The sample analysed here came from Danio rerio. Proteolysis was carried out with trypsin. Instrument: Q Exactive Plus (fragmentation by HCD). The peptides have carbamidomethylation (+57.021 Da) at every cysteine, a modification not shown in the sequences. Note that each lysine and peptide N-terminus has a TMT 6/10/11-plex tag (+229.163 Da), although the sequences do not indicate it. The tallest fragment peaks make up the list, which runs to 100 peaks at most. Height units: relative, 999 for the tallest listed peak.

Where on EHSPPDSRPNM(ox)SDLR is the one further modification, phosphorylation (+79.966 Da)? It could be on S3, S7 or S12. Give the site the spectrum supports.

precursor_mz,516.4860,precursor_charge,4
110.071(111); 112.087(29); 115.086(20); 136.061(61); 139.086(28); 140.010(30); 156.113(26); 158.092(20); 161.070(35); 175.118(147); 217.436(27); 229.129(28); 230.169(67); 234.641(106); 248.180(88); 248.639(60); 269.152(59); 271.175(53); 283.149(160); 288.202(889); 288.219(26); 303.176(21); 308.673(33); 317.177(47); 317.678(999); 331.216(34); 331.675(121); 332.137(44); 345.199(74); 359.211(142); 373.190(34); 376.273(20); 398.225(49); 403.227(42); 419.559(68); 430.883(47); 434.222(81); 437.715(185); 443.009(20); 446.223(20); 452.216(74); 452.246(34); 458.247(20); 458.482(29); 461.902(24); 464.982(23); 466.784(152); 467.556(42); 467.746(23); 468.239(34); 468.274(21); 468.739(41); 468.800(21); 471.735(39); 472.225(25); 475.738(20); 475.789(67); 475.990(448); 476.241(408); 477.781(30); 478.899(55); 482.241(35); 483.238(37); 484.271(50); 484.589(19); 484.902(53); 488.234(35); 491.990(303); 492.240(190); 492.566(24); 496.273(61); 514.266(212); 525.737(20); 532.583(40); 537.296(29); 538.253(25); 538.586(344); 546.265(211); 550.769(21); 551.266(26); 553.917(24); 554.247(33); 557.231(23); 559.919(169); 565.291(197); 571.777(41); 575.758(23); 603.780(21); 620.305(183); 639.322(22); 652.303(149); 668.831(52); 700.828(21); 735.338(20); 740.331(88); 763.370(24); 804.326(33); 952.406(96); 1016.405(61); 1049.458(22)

The evidence from b3^2 at 332.137, y9^2 at 546.265 and y11^2 at 652.303 fits S3 and not S7. S3, not S12, is consistent with b3^2 at 332.137, y9^2 at 546.265 and y11^2 at 652.303. Modified at S3: EHS(ph)PPDSRPNM(ox)SDLR.

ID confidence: almost certain
Fragment assignments:
175.118: y1
288.202: y2
403.227: y3
546.265: y9^2
603.780: y10^2
652.303: y11^2
700.828: y12^2
467.556: y12^3
359.211: b1
496.273: b2
248.639: b2^2
332.137: b3^2
158.092: y1-NH3
271.175: y2-NH3
514.266: y9-CH4SO^2
571.777: y10-CH4SO^2
620.305: y11-CH4SO^2
668.831: y12-CH4SO^2
735.338: y13-H3PO4^2
565.291: b3-H3PO4
283.149: b3-H3PO4^2
331.675: b4-H3PO4^2
437.715: b6-H3PO4^2
331.216: a1
468.274: a2
491.990: precursor-H3PO4^4
110.071: immonium H
112.087: immonium R-NH3
230.169: tag ion
492.240: precursor-H3PO4^4 M+1